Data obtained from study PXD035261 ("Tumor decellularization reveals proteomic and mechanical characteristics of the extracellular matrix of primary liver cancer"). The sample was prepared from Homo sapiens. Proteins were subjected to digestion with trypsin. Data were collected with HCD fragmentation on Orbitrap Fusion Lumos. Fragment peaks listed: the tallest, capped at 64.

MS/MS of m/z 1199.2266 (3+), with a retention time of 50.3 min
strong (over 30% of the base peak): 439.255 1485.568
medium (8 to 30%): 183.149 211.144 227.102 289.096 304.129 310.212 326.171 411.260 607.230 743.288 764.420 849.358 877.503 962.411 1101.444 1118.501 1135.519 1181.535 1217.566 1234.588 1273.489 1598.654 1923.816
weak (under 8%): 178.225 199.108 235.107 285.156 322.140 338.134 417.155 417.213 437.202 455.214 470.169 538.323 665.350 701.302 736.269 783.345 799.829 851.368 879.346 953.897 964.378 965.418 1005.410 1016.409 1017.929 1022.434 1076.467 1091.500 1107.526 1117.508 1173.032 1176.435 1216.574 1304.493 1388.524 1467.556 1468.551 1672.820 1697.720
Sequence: YASIC(cam)QQNGLVPIVEPEVIPDGDHDLEHC(cam)QY (prob. 99%)
Explained intensity: 87%
From protein: Fructose-bisphosphate aldolase B (ALDOB, P05062)
Residues: 174-204
Taxon: Homo sapiens
Precursor neutral mass: 3594.658 Da
Termini: one end was not made by the enzyme
Order taken from the database: Y1-A2, I4-Q7, P12-I13, V14-E15, P16-E17, G22-D23, C29-Y31
Identified fragments: [(183.149, "internal PI-CO"), (199.108, "internal EP-CO"), (211.144, "internal PI"), (227.102, "internal EP"), (235.107, "b2"), (285.156, "internal NGL"), (289.096, "internal C(cam)Q"), (304.129, "b3-H2O"), (310.212, "internal LVP"), (322.140, "b3"), (326.171, "internal VEP"), (417.155, "internal C(cam)QQ"), (417.213, "b4-H2O"), (439.255, "internal PIVE"), (455.214, "internal VEPE"), (470.169, "y3"), (607.230, "y4"), (665.350, "internal PIVEPE"), (736.269, "y5"), (743.288, "y12++"), (799.829, "y13++"), (849.358, "y6"), (851.368, "b7"), (953.897, "y16-NH3++"), (962.411, "y16++"), (964.378, "y7"), (965.418, "b8"), (1005.410, "b9-NH3"), (1017.929, "y17-H2O++"), (1022.434, "b9"), (1076.467, "y18++"), (1101.444, "y8"), (1107.526, "a10"), (1117.508, "b10-H2O"), (1118.501, "b10-NH3"), (1135.519, "b10"), (1173.032, "y20-NH3++"), (1181.535, "y20++"), (1216.574, "b11-H2O"), (1217.566, "b11-NH3"), (1234.588, "b11"), (1273.489, "y10"), (1388.524, "y11"), (1467.556, "y12-H2O"), (1468.551, "y12-NH3"), (1485.568, "y12"), (1598.654, "y13"), (1672.820, "b15"), (1697.720, "y14"), (1923.816, "y16")]